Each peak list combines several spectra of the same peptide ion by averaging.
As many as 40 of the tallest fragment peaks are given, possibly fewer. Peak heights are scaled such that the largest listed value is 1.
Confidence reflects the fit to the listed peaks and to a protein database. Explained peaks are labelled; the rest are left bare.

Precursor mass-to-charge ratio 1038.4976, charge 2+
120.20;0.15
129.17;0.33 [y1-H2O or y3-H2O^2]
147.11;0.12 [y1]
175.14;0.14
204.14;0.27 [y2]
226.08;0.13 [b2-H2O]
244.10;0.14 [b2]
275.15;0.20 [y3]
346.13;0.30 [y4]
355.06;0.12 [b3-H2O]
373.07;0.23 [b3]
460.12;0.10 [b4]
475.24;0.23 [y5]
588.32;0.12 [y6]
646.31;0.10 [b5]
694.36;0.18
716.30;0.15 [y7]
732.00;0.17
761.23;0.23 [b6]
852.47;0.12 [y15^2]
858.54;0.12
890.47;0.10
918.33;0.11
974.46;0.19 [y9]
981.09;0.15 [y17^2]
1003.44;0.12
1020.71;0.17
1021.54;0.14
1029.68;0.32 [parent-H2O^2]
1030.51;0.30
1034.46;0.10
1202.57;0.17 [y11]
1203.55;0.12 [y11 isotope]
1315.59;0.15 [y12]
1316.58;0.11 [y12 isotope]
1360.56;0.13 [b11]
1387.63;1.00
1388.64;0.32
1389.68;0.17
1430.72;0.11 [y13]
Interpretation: DKESWDLNNEEKIEAAGK 0.99
PTMs: none | Explained intensity: 57%

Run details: Sample from Zea mays. Fragmentation method: HCD. Fragment masses are of low resolution, good to about 0.5 m/z.